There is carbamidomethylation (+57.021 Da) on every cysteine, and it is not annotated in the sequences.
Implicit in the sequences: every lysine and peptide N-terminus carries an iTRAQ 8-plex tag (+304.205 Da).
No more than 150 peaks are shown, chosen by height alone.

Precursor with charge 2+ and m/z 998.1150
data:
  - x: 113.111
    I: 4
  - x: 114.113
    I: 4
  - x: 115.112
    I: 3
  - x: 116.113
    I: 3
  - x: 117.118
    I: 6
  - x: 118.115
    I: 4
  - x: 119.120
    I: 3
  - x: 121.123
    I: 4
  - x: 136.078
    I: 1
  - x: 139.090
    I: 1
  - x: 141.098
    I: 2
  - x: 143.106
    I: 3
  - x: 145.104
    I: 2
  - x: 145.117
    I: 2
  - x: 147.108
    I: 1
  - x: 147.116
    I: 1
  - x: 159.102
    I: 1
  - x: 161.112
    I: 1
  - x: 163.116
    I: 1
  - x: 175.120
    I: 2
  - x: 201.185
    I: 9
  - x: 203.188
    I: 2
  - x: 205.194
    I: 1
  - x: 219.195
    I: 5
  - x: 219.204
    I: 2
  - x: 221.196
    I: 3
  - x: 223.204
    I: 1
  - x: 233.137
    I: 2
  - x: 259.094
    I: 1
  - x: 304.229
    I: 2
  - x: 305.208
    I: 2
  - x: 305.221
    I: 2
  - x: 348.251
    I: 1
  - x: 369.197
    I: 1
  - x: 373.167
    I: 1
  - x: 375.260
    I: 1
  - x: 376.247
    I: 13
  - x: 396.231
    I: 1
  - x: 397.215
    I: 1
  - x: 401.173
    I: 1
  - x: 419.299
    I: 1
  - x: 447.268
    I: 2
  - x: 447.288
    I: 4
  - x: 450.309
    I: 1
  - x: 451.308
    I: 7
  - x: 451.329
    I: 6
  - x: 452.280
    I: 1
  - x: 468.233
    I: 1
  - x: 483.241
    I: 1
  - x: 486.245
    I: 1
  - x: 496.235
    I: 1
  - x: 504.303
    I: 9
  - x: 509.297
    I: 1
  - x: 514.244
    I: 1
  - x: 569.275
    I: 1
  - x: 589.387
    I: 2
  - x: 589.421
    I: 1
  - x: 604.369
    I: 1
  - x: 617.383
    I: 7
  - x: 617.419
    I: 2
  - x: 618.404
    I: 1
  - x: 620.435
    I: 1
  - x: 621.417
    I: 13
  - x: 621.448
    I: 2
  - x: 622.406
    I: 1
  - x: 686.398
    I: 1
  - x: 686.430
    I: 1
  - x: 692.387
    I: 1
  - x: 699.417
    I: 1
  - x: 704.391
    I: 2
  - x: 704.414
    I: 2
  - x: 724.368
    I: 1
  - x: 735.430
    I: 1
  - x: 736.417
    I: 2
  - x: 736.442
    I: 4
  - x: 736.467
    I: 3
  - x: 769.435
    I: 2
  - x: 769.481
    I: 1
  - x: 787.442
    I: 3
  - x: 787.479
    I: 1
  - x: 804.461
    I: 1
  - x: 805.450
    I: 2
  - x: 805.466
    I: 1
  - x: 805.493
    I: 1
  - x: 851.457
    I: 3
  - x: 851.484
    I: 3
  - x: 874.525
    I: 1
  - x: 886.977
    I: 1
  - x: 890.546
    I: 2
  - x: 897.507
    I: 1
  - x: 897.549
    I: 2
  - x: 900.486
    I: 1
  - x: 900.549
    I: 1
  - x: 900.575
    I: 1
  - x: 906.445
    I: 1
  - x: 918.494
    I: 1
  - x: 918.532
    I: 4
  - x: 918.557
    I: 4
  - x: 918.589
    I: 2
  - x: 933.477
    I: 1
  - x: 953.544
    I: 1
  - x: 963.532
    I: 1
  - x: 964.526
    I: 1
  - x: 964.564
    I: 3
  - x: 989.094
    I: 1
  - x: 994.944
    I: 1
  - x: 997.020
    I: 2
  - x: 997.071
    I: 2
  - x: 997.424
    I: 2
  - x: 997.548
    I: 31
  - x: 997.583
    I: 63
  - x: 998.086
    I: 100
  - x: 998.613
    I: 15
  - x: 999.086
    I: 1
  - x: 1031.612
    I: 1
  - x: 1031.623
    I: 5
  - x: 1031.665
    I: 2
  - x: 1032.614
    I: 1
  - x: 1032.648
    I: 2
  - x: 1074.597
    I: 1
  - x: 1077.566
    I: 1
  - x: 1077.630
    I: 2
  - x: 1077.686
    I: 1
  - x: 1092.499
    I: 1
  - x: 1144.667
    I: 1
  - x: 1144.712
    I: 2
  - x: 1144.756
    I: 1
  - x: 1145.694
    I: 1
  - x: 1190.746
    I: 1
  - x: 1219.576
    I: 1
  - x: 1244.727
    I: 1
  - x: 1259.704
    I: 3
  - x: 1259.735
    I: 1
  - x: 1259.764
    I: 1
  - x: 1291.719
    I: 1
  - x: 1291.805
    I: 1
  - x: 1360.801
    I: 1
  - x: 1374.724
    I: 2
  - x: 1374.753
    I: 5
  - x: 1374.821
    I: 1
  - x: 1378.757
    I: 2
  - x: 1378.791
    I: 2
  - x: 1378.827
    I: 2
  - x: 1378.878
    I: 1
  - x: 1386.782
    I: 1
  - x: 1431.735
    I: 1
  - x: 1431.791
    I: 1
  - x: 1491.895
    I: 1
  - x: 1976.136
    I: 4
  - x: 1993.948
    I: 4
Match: AAGISTLLIDDGLK
How sure: almost certain, 99%
Competing matches: none
PTMs: only the fixed ones | Chemical formula: C75[13C]14H155N21[15N]2O27 | Monoisotopic mass: 1994.1873 Da | Mass error: +14.1 ppm | Intensity explained: 45% | Backbone bonds with an ion: 13 of 13 | Taxon: Arachis hypogaea | Neutral mass: 1994.215 Da
Matched peaks:
998.09  parent 2+
376.25  b1
621.42  y3
504.30  b3
451.31  y1
617.38  b4
117.12  tag reporter
1031.62  b8
1374.75  b11
114.11  tag reporter
447.29  b2
118.12  tag reporter
113.11  tag reporter
918.56  b7
736.44  y4
964.56  y6
115.11  tag reporter
119.12  tag reporter
787.44  b6-H2O
116.11  tag reporter
851.48  y5
704.41  b5
305.21  intact tag
1077.63  y7
1144.71  b9
805.45  b6
1378.83  y10
419.30  a2
1259.76  b10
989.09  parent-H2O 2+
900.55  b7-H2O
1491.90  y11
1360.80  y10-H2O
348.25  a1
686.40  b5-H2O
1431.79  b12

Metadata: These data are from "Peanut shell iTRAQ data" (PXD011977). Sample from Arachis hypogaea. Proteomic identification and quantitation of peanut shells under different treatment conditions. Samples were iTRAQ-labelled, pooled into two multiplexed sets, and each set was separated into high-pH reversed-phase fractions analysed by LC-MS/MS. Experimental condition: run type: fraction series; material: shell; extract: high-pH reversed-phase peptide fraction; itraq channels: mixed treatment conditions. The proteins were cleaved with trypsin. Spectra were acquired on TripleTOF 5600.